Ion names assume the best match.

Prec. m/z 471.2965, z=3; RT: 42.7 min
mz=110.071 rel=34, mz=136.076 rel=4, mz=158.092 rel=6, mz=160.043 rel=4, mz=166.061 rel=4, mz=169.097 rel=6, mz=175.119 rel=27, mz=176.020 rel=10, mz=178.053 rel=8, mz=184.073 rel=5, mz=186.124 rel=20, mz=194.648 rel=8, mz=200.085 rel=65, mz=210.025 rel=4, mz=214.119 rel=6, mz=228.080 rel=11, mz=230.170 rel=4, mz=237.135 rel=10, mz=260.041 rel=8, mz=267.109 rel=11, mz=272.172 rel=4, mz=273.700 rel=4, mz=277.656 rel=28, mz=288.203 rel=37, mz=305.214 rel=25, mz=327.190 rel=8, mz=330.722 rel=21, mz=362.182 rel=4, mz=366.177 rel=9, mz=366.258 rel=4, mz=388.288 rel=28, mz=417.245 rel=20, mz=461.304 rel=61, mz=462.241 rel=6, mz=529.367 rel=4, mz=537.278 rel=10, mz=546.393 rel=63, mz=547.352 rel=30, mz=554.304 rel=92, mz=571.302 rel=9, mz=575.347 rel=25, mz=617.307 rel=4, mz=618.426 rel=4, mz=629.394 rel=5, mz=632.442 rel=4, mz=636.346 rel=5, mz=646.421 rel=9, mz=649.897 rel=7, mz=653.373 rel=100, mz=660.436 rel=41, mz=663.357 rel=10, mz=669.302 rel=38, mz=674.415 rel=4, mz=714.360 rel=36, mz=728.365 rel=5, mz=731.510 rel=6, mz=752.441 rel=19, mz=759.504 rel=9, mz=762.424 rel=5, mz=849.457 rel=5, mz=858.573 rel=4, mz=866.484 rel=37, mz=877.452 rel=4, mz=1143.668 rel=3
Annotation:
110.071  immonium H
158.092  y1-NH3
175.119  y1
186.124  int NV-CO
214.119  int NV
237.135  int VH
267.109  int HE
273.700  b2++
277.656  y4++
288.203  y2
305.214  tag ion
327.190  y5++
330.722  b3++
366.177  int VHE
417.245  y3
529.367  b2-NH3
537.278  y4-NH3
546.393  b2
547.352  int K[TMTpro]N
554.304  y4
632.442  a3
636.346  y5-NH3
646.421  int K[TMTpro]NV
649.897  y8++
653.373  y5
660.436  b3
731.510  a4
752.441  y6
759.504  b4
849.457  y7-NH3
858.573  b5
866.484  y7
Putative peptide: IK[TMTpro]NVVHELR
Confidence: 0.99
PTMs: a TMTpro tag on K2
Calculated mass: 1410.8632 Da
Precursor error: +3.2 ppm
Bond coverage: 8 of 8
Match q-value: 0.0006
Taxon: Mus musculus
Observed mass: 1410.868 Da

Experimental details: Organisms in this study: Acyrthosiphon pisum and Mus musculus. The protease here was trypsin. The spectra were recorded with HCD fragmentation.